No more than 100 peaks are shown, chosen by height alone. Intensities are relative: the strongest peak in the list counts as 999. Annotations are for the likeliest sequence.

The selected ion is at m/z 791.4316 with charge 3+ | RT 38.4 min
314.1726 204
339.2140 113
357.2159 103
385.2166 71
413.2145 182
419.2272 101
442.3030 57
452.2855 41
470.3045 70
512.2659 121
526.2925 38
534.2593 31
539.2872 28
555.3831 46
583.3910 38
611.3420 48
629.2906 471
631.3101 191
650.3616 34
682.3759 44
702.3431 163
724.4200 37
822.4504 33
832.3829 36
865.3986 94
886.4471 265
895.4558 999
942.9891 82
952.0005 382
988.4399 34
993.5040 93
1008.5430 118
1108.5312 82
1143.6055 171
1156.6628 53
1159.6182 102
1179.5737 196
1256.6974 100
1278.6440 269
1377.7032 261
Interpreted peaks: none
Candidates: no peptide assigned
Measured neutral mass: 2371.273 Da

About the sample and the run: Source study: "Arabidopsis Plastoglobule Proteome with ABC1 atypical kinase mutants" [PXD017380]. The sample was taken from Arabidopsis thaliana. Sample conditions: strain: Col-0; time: 2.5 weeks growth; medium: soil, 16 hour photoperiod. The digest was prepared with trypsin. These spectra were measured on Q Exactive.